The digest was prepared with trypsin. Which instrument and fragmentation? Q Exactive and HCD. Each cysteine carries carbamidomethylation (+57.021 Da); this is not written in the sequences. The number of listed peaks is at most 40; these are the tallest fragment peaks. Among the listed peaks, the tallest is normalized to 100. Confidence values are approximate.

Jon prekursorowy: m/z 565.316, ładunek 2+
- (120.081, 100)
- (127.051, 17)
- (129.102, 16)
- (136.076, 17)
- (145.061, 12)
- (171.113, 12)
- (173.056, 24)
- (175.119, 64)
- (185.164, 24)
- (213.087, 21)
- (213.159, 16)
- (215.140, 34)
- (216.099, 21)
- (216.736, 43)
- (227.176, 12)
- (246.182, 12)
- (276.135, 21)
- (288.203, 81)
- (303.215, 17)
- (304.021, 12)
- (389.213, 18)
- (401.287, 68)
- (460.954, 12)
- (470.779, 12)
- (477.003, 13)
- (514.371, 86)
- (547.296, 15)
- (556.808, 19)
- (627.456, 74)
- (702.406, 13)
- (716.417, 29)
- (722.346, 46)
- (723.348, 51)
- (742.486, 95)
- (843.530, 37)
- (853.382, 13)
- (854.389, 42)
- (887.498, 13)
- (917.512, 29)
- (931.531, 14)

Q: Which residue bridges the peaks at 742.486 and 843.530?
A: The gap amounts to 101.044; the matching residue is threonine (T) at residue mass 101.048.

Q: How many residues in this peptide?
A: A total of 10 residues.

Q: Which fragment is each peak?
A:
  145.061 a_2+
  173.056 b_2+
  175.119 y_1+
  216.099 int(NT)
  227.176 int(LI)
  288.203 y_2+
  401.287 y_3+
  470.779 y_8-NH3++
  514.371 y_4+
  627.456 y_5+
  742.486 y_6+
  843.530 y_7+

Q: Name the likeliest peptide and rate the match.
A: GDNTDLIILR, probability 0.99

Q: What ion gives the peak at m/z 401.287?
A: It is y_3+ at m/z 401.287: the last 3 residues (ILR), charge 1+.